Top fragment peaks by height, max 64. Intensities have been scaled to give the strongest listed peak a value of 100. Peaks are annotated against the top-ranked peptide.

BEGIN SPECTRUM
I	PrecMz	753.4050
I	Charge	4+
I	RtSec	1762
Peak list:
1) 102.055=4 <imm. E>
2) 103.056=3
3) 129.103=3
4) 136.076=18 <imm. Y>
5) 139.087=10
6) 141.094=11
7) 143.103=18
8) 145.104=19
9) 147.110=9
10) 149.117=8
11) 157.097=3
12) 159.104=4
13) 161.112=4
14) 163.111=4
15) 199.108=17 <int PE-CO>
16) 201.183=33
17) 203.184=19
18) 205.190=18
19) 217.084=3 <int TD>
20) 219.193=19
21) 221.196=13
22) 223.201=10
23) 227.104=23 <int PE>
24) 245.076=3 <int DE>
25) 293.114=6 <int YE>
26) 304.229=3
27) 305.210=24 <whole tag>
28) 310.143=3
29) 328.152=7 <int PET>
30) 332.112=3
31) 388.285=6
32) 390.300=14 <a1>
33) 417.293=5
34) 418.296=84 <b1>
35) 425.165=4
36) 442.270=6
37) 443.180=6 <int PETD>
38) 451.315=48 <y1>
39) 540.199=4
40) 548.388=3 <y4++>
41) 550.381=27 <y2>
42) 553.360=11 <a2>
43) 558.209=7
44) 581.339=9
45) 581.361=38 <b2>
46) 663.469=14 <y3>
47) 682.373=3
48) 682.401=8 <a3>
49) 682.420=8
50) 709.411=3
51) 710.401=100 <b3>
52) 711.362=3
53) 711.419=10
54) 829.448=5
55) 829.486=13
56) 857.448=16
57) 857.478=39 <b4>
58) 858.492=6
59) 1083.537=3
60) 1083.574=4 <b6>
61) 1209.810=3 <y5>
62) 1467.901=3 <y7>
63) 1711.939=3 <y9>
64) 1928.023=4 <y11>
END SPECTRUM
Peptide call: [iTRAQ8plex]-IYEFPETDDEEENK[iTRAQ8plex]LVK[iTRAQ8plex]
Confidence: very strong, 99%
PTMs: an iTRAQ 8-plex tag on the N-terminus, an iTRAQ 8-plex tag on K14 and an iTRAQ 8-plex tag on K17; Elemental formula: C114[13C]21H212N29[15N]3O44; Error: -1.4 ppm; Bonds covered: 12 of 16; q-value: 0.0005; Residues whose order the peaks leave open: P5-E6, T7-D8, D9-E10

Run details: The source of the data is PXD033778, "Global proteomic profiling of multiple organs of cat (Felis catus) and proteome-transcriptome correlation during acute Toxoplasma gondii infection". Organism: Felis catus. Conditions of this sample: time: 7 days post-infection. Cleavage enzyme: trypsin. Acquisition instrument: TripleTOF 5600.